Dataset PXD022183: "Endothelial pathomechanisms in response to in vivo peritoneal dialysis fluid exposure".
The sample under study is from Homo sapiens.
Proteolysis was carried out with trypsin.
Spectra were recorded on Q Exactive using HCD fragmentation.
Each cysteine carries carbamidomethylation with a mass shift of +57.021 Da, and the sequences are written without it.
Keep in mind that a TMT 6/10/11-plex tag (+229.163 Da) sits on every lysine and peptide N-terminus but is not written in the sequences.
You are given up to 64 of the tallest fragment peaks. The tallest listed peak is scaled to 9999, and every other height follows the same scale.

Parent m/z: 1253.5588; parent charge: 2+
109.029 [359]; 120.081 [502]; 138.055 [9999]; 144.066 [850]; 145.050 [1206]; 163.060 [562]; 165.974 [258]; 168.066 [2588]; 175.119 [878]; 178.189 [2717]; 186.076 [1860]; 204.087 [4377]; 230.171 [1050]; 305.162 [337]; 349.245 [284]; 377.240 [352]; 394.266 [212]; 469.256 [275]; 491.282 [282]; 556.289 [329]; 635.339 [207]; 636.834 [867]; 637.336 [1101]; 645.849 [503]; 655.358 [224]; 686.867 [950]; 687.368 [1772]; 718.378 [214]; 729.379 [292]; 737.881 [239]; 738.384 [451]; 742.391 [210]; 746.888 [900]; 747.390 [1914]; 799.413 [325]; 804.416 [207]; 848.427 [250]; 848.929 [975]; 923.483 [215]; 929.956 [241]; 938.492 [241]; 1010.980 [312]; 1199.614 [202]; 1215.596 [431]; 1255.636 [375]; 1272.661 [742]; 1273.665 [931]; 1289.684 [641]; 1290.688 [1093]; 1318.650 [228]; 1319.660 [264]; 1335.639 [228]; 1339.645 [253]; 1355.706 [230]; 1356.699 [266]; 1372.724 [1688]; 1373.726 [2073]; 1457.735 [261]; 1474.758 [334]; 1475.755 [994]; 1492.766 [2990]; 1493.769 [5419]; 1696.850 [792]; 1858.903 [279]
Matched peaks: 120.081 (immonium F), 138.055 (oxonium HexNAc fragment), 144.066 (oxonium HexNAc fragment), 168.066 (oxonium HexNAc-2H2O), 175.119 (y1), 186.076 (oxonium HexNAc-H2O), 204.087 (oxonium HexNAc), 230.171 (cleaved tag), 305.162 (y2-NH3), 349.245 (a1), 377.240 (b1), 469.256 (y3), 491.282 (b2), 556.289 (y4), 635.339 (b4), 655.358 (y5), 742.391 (y6), 746.888 (Y1 2+), 799.413 (y7), 804.416 (b6-NH3), 848.427 (Y2 2+), 1289.684 (Y0), 1492.766 (Y1)
Hits: {"FN[Glycan:HexNAc2Hex5]GSVSFFR": "90%"}
Modified residues: an N-glycan of composition HexNAc2Hex5 on N2
Chemical formula: C104[13C]4H165N16[15N]O50
Precursor error: +1.4 ppm
Intensity explained: 48%
Cleavages seen: 7 of 8
Species: Homo sapiens
Neutral mass: 2505.103 Da
Residues whose order the peaks leave open: none